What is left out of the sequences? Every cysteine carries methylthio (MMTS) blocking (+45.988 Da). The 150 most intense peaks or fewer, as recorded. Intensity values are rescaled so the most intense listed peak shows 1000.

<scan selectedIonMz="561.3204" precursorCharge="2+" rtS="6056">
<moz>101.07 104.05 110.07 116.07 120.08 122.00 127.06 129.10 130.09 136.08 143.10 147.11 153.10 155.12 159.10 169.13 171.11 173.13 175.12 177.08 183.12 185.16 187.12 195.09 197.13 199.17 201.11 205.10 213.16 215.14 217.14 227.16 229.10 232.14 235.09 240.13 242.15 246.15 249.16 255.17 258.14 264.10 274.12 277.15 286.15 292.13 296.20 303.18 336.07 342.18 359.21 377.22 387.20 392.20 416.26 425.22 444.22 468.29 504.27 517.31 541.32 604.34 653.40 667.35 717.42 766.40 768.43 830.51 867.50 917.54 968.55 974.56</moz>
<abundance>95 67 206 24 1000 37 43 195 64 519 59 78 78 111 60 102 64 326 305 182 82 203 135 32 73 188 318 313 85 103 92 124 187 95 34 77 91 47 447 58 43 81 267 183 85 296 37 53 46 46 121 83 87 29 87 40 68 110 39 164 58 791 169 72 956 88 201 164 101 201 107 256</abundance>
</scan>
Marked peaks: 101.07 Q immonium | 120.08 F immonium | 175.12 y1 | 197.13 internal TL-H2O | 205.10 b2 | 215.14 internal TL | 240.13 internal GSI-H2O | 242.15 internal LQ | 258.14 internal GSI | 274.12 b3-H2O | 286.15 y2-NH3 | 292.13 b3 | 303.18 y2 | 387.20 b4-H2O | 416.26 y3 | 517.31 y4 | 604.34 y5 | 717.42 y6 | 830.51 y7 | 917.54 y8 | 974.56 y9
Top candidate: FGSILSTLQR
Certainty: near certain
Next best: none in contention
PTMs: none
Formula: C50H84N14O15
Precursor mass error: +1.9 ppm
Share of listed intensity explained: 48%
Backbone bonds with an ion: 9 of 9
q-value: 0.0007
Protein: NAD(P)H-hydrate epimerase (APOA1BP, A0A8V1AJ89)
Position in protein: 203-212
Specificity: one end was not made by the enzyme

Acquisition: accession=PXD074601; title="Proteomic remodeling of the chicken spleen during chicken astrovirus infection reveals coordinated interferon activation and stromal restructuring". Sample: Gallus gallus. Sample conditions: strain: specific-pathogen-free White Leghorn; material: spleen; time: 4 days post-infection. The sample was digested using trypsin. Data acquired on Q Exactive.